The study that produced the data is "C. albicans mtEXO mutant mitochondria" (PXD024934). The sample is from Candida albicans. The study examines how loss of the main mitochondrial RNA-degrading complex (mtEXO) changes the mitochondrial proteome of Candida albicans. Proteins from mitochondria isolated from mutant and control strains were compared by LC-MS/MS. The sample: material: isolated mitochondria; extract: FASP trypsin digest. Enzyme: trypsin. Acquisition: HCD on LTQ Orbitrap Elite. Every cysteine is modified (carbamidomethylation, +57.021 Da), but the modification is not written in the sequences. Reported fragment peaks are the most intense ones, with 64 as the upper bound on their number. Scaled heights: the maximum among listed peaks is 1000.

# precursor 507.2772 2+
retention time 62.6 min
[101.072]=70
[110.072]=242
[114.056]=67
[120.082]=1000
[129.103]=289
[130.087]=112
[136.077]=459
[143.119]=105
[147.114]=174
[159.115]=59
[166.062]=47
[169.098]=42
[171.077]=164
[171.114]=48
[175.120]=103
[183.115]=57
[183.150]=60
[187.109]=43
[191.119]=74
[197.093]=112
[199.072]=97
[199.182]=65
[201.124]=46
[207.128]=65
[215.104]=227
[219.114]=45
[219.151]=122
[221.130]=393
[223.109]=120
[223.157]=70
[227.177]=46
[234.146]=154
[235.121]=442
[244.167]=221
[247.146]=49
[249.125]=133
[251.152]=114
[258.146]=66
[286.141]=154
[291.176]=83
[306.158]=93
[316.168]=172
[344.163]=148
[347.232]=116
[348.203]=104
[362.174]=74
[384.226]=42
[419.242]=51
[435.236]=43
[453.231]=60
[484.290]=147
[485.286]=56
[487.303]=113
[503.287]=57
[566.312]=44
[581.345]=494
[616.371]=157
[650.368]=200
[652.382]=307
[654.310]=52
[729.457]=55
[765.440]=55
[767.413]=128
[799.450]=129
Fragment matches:
y1+ +K: 147.114
y2+ +S: 234.146
y3+ +I: 347.232
y4+ +H: 484.290
y5+ +P: 581.345
y5++: 291.176
y6+ +A: 652.382
y7+ +F: 799.450
b1+ +(ac)-A: 114.056
b2+ +T: 215.104
b3+ +F: 362.174
y1-H2O+: 129.103
y1-NH3+: 130.087
b2-H2O+: 197.093
b3-H2O+: 344.163
a2+: 187.109
internal AP: 169.098
internal IS-H2O: 183.115
internal FA-CO: 191.119
internal IS: 201.124
internal FA: 219.114
internal TF-CO: 221.130
internal HI-CO: 223.157
internal PH: 235.121
internal TF: 249.125
internal HI: 251.152
internal APH: 306.158
internal FAP: 316.168
internal PHI: 348.203
internal APHI: 419.242
internal PHIS: 435.236
internal FAPH: 453.231
imm(H): 110.072
imm(F): 120.082
Likeliest peptide: (ac)-ATFAPHISK
Reliability: 99%
Molecular formula: C47H72N12O13
Theoretical neutral mass: 1012.5342 Da
Error: +5.6 ppm
Matched intensity: 66%
Bonds covered: 8 of 8
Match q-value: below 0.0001
Taxon: Candida albicans
Residues whose order the peaks leave open: none